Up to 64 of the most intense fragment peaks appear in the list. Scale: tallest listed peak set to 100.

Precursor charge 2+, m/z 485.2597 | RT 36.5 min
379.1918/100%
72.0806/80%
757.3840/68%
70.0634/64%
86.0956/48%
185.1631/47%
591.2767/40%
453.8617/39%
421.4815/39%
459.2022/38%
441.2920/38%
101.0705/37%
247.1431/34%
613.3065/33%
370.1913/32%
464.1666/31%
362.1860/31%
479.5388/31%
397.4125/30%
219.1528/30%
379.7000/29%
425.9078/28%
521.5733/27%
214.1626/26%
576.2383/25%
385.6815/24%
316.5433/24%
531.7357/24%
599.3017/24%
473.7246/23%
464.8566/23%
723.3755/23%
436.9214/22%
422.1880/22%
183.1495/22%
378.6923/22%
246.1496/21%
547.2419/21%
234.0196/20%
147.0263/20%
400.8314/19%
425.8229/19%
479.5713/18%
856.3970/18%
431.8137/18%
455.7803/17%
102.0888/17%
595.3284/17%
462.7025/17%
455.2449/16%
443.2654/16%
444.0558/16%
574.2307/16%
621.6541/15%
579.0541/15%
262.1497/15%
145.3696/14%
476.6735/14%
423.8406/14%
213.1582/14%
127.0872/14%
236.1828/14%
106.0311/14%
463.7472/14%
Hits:
1. VFQAVYSR [90%]
Molecular formula: C45H68N12O12 | Precursor error: -3.2 ppm | Share of listed intensity explained: 11% | Cleavages seen: 2 of 7 | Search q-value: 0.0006 | Protein: DUF7975 domain-containing protein (HFX_2513, I3R7I5) | Stretches of unproven order: V1-F2, Q3-Y6, S7-R8
What each peak is:
  72.0806 Imm-V
  101.0705 Imm-Q
  247.1431 b2+
  262.1497 y2+
  723.3755 y6+

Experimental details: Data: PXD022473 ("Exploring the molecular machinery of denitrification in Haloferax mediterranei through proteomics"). Sample from Haloferax mediterranei ATCC 33500. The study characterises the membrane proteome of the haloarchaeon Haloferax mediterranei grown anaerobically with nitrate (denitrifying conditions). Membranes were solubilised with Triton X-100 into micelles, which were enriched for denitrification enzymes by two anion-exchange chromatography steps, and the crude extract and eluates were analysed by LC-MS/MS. Conditions of this sample: strain: R-4 (ATCC 33500); material: membrane fraction (detergent micelles); genotype: wild type; treatment: anaerobic with 50 mM nitrate (denitrifying); time: 6 days anaerobic incubation; medium: 20% salt water with 0.5% yeast extract; extract: Triton X-100 solubilised membrane proteins; method: reversed-phase peptide LC, positive ESI QTOF, Auto MS/MS. Cleavage enzyme: trypsin. Fragmentation method: CID.